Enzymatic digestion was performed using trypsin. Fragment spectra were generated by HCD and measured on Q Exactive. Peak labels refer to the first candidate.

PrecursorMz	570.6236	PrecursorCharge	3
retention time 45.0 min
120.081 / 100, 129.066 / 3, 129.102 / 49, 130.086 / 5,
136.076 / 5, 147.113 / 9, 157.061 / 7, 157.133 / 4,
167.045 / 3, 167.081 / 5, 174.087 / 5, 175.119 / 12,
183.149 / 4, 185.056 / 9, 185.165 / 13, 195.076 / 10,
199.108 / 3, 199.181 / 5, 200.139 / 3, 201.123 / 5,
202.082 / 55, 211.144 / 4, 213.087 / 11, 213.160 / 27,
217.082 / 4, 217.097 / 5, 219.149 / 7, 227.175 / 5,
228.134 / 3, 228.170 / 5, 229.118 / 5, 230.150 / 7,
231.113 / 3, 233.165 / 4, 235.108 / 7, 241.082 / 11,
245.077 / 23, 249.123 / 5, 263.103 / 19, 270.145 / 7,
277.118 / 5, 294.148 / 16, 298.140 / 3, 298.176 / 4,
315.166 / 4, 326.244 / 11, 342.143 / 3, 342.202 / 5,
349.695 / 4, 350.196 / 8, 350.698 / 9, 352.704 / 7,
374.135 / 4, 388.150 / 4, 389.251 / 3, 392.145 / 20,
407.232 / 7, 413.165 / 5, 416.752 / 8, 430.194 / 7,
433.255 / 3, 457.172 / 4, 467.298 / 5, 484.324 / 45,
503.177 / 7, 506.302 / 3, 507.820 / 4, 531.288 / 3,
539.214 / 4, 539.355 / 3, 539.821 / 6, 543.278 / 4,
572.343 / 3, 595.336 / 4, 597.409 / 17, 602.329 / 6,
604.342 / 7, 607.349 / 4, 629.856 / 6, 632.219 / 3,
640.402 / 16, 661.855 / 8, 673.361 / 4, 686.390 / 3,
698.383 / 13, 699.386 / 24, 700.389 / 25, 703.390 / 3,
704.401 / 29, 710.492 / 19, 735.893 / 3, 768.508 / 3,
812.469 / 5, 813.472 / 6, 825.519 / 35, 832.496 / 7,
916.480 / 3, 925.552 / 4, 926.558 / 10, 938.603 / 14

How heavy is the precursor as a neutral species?
1708.849 Da, which is the difference m/z − 1.00728 multiplied by 3.

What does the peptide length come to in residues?
Peptide length = 14 residues.

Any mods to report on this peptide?
Yes; cyclisation to pyroglutamate on the N-terminus and oxidation on M13.

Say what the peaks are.
imm. F 120.081; y1-H2O 129.102; y1-NH3 130.086; y1 147.113; a2 213.087; y2-CH4SO 230.150; b2 241.082; y2-NH3 277.118; y2 294.148; int PTV 298.176; y6^2 352.704; int EFD-H2O 374.135; b3 388.150; int EFD 392.145; y3 407.232; y7^2 416.752; b4 503.177; y4 506.302; y9-CH4SO^2 507.820; int FDEF 539.214; y9^2 539.821; y10-CH4SO^2 572.343; y10-H2O^2 595.336; y10^2 604.342; y5 607.349; y11-CH4SO^2 629.856; b5 632.219; y6-CH4SO 640.402; y11^2 661.855; y6-H2O 686.390; y6 704.401; y7 832.496

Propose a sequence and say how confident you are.
- [-17.0265]-QEFDEFVKPTVIM[+15.9949]K, probability 99%

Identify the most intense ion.
m/z 120.081 is assigned as imm. F, that is, the immonium ion of phenylalanine.